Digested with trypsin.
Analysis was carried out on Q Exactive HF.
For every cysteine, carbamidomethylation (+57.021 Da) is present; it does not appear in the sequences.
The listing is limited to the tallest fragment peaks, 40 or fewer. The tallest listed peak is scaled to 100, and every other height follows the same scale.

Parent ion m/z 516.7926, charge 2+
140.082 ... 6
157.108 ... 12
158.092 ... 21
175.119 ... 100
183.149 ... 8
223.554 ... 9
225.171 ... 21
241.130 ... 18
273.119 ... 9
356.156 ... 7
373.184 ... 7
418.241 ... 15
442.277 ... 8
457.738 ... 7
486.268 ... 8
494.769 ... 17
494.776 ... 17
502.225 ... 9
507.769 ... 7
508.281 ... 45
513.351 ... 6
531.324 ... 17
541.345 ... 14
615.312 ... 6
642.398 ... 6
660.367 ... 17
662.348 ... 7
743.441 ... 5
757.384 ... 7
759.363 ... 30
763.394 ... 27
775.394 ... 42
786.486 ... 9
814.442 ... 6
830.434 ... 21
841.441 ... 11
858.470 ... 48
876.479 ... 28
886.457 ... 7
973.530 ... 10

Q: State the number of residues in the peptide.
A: Residue count: 9.

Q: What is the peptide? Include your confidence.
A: RITAVTTDR
Confidence in the match: 99%

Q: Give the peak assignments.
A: 175.119 = y1; 662.348 = y6; 763.394 = y7; 876.479 = y8; 442.277 = b4; 541.345 = b5; 642.398 = b6; 743.441 = b7; 858.470 = b8; 157.108 = y1-H2O; 158.092 = y1-NH3; 273.119 = y2-NH3; 373.184 = y3-H2O; 841.441 = b8-NH3; 513.351 = a5; 508.281 = precursor-NH3^2
Likely also present: TRDEISGVR (2+), giving 418.241 = y4; 502.225 = b4; 531.324 = y5; 615.312 = b5; 660.367 = y6; 759.363 = b7; 775.394 = y7